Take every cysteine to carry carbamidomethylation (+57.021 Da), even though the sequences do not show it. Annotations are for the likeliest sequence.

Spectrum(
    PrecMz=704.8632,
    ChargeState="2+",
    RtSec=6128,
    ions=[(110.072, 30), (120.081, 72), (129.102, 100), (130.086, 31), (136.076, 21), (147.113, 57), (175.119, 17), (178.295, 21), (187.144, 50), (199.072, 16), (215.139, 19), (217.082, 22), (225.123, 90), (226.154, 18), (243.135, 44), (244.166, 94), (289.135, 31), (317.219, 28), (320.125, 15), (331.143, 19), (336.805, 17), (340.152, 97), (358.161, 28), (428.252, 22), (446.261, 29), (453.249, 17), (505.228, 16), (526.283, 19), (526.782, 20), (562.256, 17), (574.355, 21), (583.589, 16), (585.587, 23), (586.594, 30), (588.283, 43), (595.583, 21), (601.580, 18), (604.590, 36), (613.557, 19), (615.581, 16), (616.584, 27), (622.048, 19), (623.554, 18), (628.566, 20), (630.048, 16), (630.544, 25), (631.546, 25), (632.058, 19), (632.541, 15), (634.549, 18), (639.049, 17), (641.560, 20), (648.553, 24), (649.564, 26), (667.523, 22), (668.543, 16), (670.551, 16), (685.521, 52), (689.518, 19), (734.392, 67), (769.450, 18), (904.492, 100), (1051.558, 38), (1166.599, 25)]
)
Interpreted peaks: y1 +K at 147.113, y3 +GI at 317.219, y4 +E at 446.261, y5 +K at 574.355, y6 +C at 734.392, y8 +GL at 904.492, y9 +F at 1051.558, y9(2+) at 526.283, y10 +D at 1166.599, b2 +[Formyl]-IT at 243.135, b3 +D at 358.161, b4 +F at 505.228, b5 +G at 562.256, y1-H2O at 129.102, y1-NH3 at 130.086, y4-H2O at 428.252, b2-H2O at 225.123, b3-H2O at 340.152, a2 at 215.139, int. TD-H2O at 199.072, int. TD at 217.082, int. CK at 289.135, int. DFG at 320.125, int. GLC at 331.143, imm. F at 120.081, y9(2+) isotope at 526.782
Match: [Formyl]-ITDFGLCKEGIK, 85%; or another sequence or form, 15%
PTMs: formylation on the N-terminus | Elemental formula: C62H101N15O20S | Theoretical neutral mass: 1407.7068 Da | Mass error: +3.6 ppm | Matched intensity: 53% | Protein match: RAC-alpha serine/threonine-protein kinase (AKT1, P31749)

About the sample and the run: This one is from Homo sapiens. Sample conditions: strain: HEK293T; material: cells; genotype: HA-AKT1 overexpression; time: 48 h post transfection; extract: HA immunoprecipitation, AKT1 gel band. The peptides come from proteins digested with trypsin. The peptide ions were fragmented by HCD; the mass spectrometer was Orbitrap Fusion Lumos.